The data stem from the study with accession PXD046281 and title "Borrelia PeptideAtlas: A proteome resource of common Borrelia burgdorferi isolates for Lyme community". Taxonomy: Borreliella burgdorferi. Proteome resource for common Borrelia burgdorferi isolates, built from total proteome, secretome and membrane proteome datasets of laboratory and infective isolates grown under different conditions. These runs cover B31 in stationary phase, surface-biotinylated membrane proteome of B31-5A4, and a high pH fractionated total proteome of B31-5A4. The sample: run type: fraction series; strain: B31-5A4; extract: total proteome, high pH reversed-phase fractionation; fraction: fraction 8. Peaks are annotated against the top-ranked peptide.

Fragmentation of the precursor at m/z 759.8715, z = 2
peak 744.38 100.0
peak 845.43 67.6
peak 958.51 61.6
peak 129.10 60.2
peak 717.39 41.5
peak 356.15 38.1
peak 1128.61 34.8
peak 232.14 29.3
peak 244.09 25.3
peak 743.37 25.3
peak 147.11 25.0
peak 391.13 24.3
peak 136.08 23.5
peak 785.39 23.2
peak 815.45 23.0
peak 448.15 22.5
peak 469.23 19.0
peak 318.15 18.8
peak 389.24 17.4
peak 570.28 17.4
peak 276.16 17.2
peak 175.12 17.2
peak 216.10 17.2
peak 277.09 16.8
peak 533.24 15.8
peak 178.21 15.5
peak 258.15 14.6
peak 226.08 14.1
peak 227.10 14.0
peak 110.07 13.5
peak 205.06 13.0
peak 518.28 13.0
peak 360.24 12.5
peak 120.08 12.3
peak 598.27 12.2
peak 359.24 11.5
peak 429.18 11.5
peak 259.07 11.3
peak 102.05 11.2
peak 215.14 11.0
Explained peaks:
- 102.05: Imm-E
- 129.10: y1-H2O
- 147.11: y1
- 205.06: internal-M[Oxidation]G
- 215.14: internal-IT
- 216.10: a2
- 226.08: b2-H2O
- 227.10: internal-PE
- 244.09: b2
- 258.15: y2-H2O
- 259.07: internal-EM[Oxidation]-H2O
- 276.16: y2
- 277.09: internal-EM[Oxidation]
- 318.15: internal-M[Oxidation]GI
- 356.15: internal-PEE
- 389.24: y3
- 391.13: b3
- 448.15: b4
- 469.23: internal-PEEI
- 518.28: y4
- 598.27: internal-PEEIE
- 744.38: y6
- 845.43: y7
- 958.51: y8
- 1128.61: y10
Call: NEM[Oxidation]GIITPEEIEK
Assignment confidence: near certain
Other contenders: none
Chemical formula: C64H107N15O25S | Calculated monoisotopic mass: 1517.7283 Da | Error: +0.1 ppm | Matched intensity: 70% | Bond coverage: 10 of 12 | Residues the ladder does not order: N1-E2, P8-E9